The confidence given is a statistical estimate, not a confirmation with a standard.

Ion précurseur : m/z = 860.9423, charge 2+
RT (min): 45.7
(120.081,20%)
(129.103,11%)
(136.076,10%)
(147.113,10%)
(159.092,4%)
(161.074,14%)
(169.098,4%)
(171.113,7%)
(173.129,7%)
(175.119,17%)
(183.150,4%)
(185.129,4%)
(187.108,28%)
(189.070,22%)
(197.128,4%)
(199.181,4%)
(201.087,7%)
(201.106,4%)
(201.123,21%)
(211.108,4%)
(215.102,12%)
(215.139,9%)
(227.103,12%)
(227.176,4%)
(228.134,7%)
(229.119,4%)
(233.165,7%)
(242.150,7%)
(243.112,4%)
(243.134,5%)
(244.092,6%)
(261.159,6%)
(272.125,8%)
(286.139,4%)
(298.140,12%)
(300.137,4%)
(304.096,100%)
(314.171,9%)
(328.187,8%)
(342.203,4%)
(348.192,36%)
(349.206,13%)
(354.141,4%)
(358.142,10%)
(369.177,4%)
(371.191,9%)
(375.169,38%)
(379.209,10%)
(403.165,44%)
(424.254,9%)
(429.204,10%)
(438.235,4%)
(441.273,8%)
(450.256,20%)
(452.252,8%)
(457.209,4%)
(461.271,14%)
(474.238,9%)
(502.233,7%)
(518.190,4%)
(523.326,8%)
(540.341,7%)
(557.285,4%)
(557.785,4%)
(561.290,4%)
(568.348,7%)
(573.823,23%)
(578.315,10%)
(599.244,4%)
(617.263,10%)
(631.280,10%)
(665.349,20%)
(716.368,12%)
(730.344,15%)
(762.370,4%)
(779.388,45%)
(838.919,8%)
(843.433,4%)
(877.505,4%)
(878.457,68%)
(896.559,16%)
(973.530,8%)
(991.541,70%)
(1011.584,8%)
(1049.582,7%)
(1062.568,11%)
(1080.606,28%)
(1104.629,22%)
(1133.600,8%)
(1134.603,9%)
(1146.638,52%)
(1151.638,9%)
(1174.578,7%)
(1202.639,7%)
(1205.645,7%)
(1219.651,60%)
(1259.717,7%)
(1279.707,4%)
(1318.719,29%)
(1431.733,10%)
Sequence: unknown
Measured neutral mass: 1719.870 Da

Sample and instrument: The peptides result from digestion with trypsin. The mass spectrometer was Q Exactive.